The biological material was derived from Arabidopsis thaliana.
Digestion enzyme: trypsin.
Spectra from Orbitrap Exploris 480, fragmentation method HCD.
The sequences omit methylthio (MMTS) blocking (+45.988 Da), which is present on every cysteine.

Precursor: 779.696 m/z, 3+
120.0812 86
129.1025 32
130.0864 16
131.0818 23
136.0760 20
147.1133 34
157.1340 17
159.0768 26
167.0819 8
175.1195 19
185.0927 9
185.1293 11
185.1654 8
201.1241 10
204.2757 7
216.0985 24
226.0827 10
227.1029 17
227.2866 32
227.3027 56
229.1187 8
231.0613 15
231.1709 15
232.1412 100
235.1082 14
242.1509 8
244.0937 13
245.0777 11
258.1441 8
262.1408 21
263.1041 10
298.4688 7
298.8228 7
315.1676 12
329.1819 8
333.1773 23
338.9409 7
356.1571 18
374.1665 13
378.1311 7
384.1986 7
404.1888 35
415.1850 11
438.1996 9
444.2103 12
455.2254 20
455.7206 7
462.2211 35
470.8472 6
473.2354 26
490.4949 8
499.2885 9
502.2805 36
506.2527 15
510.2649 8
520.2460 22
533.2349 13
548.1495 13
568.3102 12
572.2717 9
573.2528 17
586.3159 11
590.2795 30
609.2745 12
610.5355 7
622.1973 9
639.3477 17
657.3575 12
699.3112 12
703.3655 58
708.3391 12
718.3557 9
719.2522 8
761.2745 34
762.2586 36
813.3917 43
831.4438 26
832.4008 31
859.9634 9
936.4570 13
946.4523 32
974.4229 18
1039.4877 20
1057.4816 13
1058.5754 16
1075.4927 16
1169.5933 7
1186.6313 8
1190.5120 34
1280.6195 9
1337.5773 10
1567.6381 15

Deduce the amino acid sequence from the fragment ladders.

Given a precursor m/z of 779.696 and a charge of 3+, the neutral mass equals 2336.066 Da.

Here is the y series, read from the C-terminus and starting from water plus a proton (19.018):
y1 147.1133: +128.0955 = K
y2 262.1408: +115.0275 = D
y3 333.1773: +71.0365 = A
y4 462.2211: +129.0438 = E
y5 590.2795: +128.0584 = Q
y6 703.3655: +113.0860 = L/I
y7 832.4008: +129.0353 = E
y8 946.4523: +114.0515 = N
y9 1075.4927: +129.0404 = E
y10 1190.5120: +115.0193 = D
y11 1337.5773: +147.0653 = F
y13 1567.6381: +230.0608 = a gap consistent with D + D
Step from the final y ion to the whole peptide (MH+): 769.44 = a stretch that the mass alone does not identify

b series | from N-terminus | start H+ (1.007):
b2 159.0768: +158.0695 = a gap that may be A + S, or G + T (this step gives no order)
b4 374.1665: +215.0897 = a gap that may be N + T, or Q + S (this step gives no order)
b5 473.2354: +99.0689 = V
b6 586.3159: +113.0805 = L/I
b7 657.3575: +71.0416 = A

Across the two ladders, b 657.3575 to the complement of y 1567.6381: 113.09 = L/I

Partial sequence: [158.0695][215.0897]VLAL[230.0608]FDENELQEADK. Any L could be I.

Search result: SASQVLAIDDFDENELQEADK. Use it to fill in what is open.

The gap of 158.0695 is SA, calculated 158.069.
The gap of 215.0897 is SQ, calculated 215.091.
The gap of 230.0608 is DD, calculated 230.054.
Whole peptide: calculated 2336.066 Da, measured 2336.066.

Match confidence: confident, 99%
Peak identities: 120.0812 = imm F, 129.1025 = y1-18, 130.0864 = y1-17, 131.0818 = a2, 147.1133 = y1, 157.1340 = internal LA-28, 159.0768 = b2, 185.1293 = internal LA, 201.1241 = internal ID-28, 216.0985 = internal SQ, 226.0827 = internal EN-18, 229.1187 = internal ID, 231.0613 = internal DD, 235.1082 = internal DF-28, 242.1509 = internal LQ, 244.0937 = internal EN, 245.0777 = internal DE, 262.1408 = y2, 263.1041 = internal DF, 315.1676 = y3-18, 333.1773 = y3, 356.1571 = b4-18, 374.1665 = b4, 378.1311 = internal DDF, 415.1850 = internal AIDD, 444.2103 = y4-18, 455.2254 = b5-18, 462.2211 = y4, 473.2354 = b5, 568.3102 = b6-18, 572.2717 = y5-18, 573.2528 = y5-17, 586.3159 = b6, 590.2795 = y5, 639.3477 = b7-18, 657.3575 = b7, 703.3655 = y6, 832.4008 = y7, 946.4523 = y8, 1057.4816 = y9-18, 1075.4927 = y9, 1190.5120 = y10, 1337.5773 = y11, 1567.6381 = y13